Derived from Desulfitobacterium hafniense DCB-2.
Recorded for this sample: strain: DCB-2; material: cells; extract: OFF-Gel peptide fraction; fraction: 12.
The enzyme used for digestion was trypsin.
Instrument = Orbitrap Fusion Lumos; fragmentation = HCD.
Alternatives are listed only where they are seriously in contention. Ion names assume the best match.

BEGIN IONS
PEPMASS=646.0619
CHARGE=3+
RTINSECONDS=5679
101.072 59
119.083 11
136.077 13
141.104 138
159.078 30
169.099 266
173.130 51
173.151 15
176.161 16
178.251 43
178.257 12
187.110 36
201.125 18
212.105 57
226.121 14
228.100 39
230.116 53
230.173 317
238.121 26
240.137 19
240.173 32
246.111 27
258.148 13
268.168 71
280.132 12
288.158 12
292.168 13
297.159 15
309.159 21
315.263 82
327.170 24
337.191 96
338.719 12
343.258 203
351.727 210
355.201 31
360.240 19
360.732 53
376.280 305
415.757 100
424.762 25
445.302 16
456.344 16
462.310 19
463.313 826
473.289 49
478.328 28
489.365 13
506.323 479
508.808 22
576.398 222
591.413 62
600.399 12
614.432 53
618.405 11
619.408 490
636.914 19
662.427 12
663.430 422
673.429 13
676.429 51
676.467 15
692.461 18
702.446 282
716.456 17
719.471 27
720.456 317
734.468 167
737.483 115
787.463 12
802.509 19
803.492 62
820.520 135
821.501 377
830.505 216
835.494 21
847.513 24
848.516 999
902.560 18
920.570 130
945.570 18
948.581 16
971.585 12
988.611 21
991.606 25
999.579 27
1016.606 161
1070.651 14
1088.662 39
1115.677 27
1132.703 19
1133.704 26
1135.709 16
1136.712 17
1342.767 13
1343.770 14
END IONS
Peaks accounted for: 376.280 y1, 463.313 y2, 576.398 y3, 663.430 y4, 734.468 y5, 821.501 y6, 920.570 y7, 991.606 y8, 1088.662 y9, 343.258 b1, 506.323 b2, 619.408 b3, 720.456 b4, 848.516 b5, 945.570 b6, 1016.606 b7, 1115.677 b8, 445.302 y2-H2O, 716.456 y5-H2O, 803.492 y6-H2O, 902.560 y7-H2O, 1070.651 y9-H2O, 702.446 b4-H2O, 830.505 b5-H2O, 999.579 b7-NH3, 1342.767 b11-H2O, 315.263 a1, 478.328 a2, 591.413 a3, 692.461 a4, 820.520 a5, 988.611 a7, 141.104 internal PA-CO, 159.078 internal SA, 169.099 internal PA, 173.130 internal SI-CO, 187.110 internal VS, 201.125 internal SI, 212.105 internal TQ-H2O, 226.121 internal QP, 228.100 internal SAS-H2O, 230.116 internal TQ, 240.137 internal AVS-H2O, 246.111 internal SAS, 258.148 internal AVS, 268.168 internal PAV, 288.158 internal SIS, 297.159 internal QPA, 309.159 internal TQP-H2O, 327.170 internal TQP, 355.201 internal PAVS, 101.072 imm Q, 136.077 imm Y, 230.173 tag ion, 1343.770 b11-H2O isotope
Candidate: (+229.16)-IYITQPAVSASISK(+229.16), probability 0.99
Modified residues: a TMT 6/10/11-plex tag on the N-terminus and a TMT 6/10/11-plex tag on K14
Mass error: +9.9 ppm
Share of listed intensity explained: 85%
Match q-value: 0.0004
Order not shown by the fragments: none